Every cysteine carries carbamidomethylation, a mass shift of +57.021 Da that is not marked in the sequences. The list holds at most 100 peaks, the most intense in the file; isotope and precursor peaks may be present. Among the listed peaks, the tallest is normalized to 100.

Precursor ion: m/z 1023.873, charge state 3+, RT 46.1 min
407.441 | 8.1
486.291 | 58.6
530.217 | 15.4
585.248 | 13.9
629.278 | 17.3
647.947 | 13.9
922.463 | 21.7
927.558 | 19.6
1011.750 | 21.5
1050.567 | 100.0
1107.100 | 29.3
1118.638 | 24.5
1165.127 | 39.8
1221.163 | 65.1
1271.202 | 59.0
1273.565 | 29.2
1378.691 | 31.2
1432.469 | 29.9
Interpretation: N[+0.9840]GVEEVLDLGPLSDFEKEGLEALKPELK
Match confidence: 85%
Modifications: deamidation on N1 | Matched intensity: 55% | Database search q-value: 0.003 | Residues whose order the peaks leave open: N1-E5, L7-D8, G10-K17, E18-L20, E21-K24, P25-K28
Assigned peaks: 486.291 [y4+], 530.217 [b5+], 629.278 [b6+], 922.463 [b17++], 927.558 [y8+], 1050.567 [y19++], 1107.100 [y20++], 1221.163 [y22++]

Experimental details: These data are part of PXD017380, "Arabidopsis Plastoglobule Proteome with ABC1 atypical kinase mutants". Sample: Arabidopsis thaliana. Sample conditions: strain: Col-0; time: 2.5 weeks growth; medium: soil, 16 hour photoperiod. The peptides come from proteins digested with trypsin. The mass spectrometer used for acquisition was Q Exactive.